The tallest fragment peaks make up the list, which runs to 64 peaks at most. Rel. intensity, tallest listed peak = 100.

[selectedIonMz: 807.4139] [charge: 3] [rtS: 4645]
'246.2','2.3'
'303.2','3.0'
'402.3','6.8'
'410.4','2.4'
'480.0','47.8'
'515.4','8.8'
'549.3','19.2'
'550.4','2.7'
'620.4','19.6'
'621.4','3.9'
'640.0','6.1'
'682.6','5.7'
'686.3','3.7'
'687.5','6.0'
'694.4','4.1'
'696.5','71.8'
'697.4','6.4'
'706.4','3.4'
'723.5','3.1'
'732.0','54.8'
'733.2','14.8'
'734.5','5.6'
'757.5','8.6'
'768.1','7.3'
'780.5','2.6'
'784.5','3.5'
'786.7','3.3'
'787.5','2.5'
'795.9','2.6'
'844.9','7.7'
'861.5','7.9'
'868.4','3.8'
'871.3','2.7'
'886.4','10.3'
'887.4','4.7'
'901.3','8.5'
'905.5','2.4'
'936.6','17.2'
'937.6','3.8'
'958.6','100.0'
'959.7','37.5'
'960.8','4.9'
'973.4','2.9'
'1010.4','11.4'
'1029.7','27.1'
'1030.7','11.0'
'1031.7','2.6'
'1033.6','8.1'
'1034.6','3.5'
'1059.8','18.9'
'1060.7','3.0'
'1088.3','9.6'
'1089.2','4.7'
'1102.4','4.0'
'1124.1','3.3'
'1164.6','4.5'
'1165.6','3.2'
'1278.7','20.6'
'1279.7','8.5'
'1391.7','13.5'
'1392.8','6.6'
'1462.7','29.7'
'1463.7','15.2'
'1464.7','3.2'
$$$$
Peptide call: VTGAEDLAEFMNIAPGALAFVGAR
Certainty: 99%
Other contenders: n/a
Modifications: none | Calculated monoisotopic mass: 2419.2206 Da | Precursor error: -0.3 ppm | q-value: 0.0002 | Species: Clostridioides difficile | Observed mass: 2419.220 Da
Interpreted peaks: 246.2 = y(2), 303.2 = y(3), 402.3 = y(4), 480.0 = y(10)++, 515.4 = y(11)++, 549.3 = y(5), 550.4 = y(5) isotope, 620.4 = y(6), 621.4 = y(6) isotope, 640.0 = b(12)++, 686.3 = b(7), 687.5 = b(13)-H2O++, 694.4 = y(14)++, 696.5 = b(13)++, 732.0 = b(14)++, 757.5 = b(8), 768.1 = y(15)++, 780.5 = b(15)++, 861.5 = y(9), 886.4 = b(9), 887.4 = b(9) isotope, 901.3 = b(18)++, 936.6 = b(19)++, 958.6 = y(10), 959.7 = y(10) isotope, 1010.4 = b(20)++, 1029.7 = y(11), 1030.7 = y(11) isotope, 1033.6 = b(10), 1034.6 = b(10) isotope, 1059.8 = b(21)++, 1088.3 = b(22)++, 1164.6 = b(11), 1165.6 = b(11) isotope, 1278.7 = b(12), 1279.7 = b(12) isotope, 1391.7 = b(13), 1392.8 = b(13) isotope, 1462.7 = b(14), 1463.7 = b(14) isotope

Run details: The sample is from Clostridioides difficile 630. The proteins had been digested by trypsin. Instrument: LTQ Orbitrap Velos; fragmentation: CID. MS2 resolution: low (0.5 m/z tolerance).